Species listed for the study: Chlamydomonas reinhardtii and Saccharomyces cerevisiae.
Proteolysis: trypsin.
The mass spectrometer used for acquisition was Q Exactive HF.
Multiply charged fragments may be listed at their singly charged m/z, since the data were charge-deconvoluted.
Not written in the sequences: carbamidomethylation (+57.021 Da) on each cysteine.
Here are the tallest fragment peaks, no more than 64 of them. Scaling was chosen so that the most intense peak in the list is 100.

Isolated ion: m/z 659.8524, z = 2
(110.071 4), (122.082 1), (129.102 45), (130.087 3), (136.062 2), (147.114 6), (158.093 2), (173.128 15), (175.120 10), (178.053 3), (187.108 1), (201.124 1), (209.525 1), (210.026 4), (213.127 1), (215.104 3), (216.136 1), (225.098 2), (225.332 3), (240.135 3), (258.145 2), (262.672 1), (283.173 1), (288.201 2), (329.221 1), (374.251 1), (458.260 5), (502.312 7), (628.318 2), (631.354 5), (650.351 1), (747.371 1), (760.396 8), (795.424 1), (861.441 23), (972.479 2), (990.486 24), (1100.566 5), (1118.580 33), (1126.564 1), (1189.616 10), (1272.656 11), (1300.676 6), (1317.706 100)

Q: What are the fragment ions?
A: 158.093 is y(1)-17, 173.128 is a(2), 175.120 is y(1), 201.124 is b(2), 329.221 is b(3), 374.251 is y(3), 458.260 is b(4), 502.312 is y(5), 631.354 is y(6), 760.396 is y(7), 861.441 is y(8), 972.479 is y(9)-18, 990.486 is y(9), 1100.566 is y(10)-18, 1118.580 is y(10), 1126.564 is b(11)-18

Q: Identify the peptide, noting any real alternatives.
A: SIKETEEGAAKR
Confidence in the match: almost certain, 99%

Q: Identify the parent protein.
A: Ribosome biogenesis protein ENP2 (ENP2, P48234, Saccharomyces cerevisiae), residues 508 to 519.

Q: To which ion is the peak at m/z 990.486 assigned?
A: The ion y(9) accounts for m/z 990.486: the last 9 residues (ETEEGAAKR), charge 1+.

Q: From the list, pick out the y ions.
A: y1, y3, y5, y6, y7, y8, y9 and y10.

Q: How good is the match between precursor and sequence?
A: The error is +1.1 ppm, given a calculated m/z of 659.8517.